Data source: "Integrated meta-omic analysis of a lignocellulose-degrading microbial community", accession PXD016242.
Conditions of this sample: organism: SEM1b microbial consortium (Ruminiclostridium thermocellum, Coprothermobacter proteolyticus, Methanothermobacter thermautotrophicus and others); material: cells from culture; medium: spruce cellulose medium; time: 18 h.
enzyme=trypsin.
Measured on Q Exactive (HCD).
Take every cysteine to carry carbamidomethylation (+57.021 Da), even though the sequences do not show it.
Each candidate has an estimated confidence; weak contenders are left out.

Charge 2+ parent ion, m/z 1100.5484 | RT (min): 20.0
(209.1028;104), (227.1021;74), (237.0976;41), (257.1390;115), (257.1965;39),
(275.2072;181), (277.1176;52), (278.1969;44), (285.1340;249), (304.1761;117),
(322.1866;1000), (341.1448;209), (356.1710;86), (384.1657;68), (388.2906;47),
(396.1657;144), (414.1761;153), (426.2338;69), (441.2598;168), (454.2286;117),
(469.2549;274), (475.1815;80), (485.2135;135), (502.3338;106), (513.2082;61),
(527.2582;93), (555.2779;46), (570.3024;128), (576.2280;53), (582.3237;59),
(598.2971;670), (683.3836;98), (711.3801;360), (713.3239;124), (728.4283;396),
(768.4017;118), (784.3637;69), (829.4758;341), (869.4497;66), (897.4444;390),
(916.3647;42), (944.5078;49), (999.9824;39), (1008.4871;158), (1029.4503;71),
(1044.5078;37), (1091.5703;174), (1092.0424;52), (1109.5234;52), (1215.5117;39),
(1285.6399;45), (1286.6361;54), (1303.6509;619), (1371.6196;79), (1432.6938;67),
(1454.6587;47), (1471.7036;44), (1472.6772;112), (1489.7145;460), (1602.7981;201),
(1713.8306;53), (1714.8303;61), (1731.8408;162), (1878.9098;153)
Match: IAHFEIGEPDFDTPENIKK
ID confidence: 99%
Other candidates: none
Chemical formula: C100H150N24O32 | Monoisotopic mass: 2199.0848 Da | Bond coverage: 14 of 18 | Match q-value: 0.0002 | Residues whose order the peaks leave open: I1-A2, P9-D10, P14-E15
Peaks accounted for: {"209.10": "internal-AH", "227.10": "internal-EP", "257.14": "internal-HF-CO", "257.20": "y2-H2O", "275.21": "y2", "277.12": "internal-FE", "285.13": "internal-HF", "304.18": "b3-H2O", "322.19": "b3", "341.14": "internal-PEN", "356.17": "internal-AHF", "388.29": "y3", "396.17": "internal-HFE-H2O", "414.18": "internal-HFE", "441.26": "a4", "454.23": "internal-PENI", "469.25": "b4", "475.18": "internal-PDFD", "485.21": "internal-AHFE", "502.33": "y4", "527.26": "internal-HFEI", "570.30": "a5", "576.23": "internal-PDFDT", "582.32": "internal-PENIK", "598.30": "b5", "683.38": "a6", "711.38": "b6", "728.43": "y6", "768.40": "b7", "829.48": "y7", "869.45": "a8", "897.44": "b8", "944.51": "y8", "999.98": "y17-NH3^2+", "1008.49": "y17^2+", "1091.57": "y9", "1092.04": "precursor-NH3^2+", "1109.52": "b10", "1285.64": "y11-H2O", "1286.64": "y11-H2O iso1", "1303.65": "y11", "1371.62": "b12", "1432.69": "y12", "1454.66": "b13-H2O", "1471.70": "y13-H2O", "1472.68": "b13", "1489.71": "y13", "1602.80": "y14", "1713.83": "y15-H2O", "1714.83": "y15-H2O iso1", "1731.84": "y15", "1878.91": "y16"}